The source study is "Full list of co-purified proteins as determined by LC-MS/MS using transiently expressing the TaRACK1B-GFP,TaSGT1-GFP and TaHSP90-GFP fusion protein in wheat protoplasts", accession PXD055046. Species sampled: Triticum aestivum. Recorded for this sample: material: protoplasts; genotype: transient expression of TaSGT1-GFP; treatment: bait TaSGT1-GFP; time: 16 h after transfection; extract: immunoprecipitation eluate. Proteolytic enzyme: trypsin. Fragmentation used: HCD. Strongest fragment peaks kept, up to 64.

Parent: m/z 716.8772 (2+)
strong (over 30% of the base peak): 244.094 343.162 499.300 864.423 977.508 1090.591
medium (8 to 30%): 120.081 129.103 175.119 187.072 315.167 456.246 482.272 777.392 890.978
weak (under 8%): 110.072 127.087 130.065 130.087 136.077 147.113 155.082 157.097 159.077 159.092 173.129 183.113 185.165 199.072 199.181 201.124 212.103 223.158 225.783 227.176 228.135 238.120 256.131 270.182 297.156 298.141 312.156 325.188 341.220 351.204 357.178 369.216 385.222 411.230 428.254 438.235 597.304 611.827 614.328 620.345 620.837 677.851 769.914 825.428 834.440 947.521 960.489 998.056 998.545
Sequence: DAGVLISYDPNLR
Reliability: low
Not ruled out: DAGVILSYDPNLR, low
Observed mass: 1431.740 Da
Fragment ions (best match):
ion	m/z
GV-CO internal	129.10
Imm-Y	136.08
GV internal	157.10
a2	159.08
IS-CO internal	173.13
y1	175.12
IS-H2O internal	183.11
b2	187.07
LI-CO internal	199.18
IS internal	201.12
PN internal	212.10
LI internal	227.18
NL internal	228.14
b3	244.09
GVL internal	270.18
a4	315.17
PNL internal	325.19
AGVL internal	341.22
b4	343.16
y3-NH3	385.22
a5	428.25
b5-H2O	438.24
b5	456.25
y4-NH3	482.27
y4	499.30
y5-NH3	597.30
y5	614.33
y6	777.39
y7	864.42
y8-NH3	960.49
y8	977.51
y9	1090.59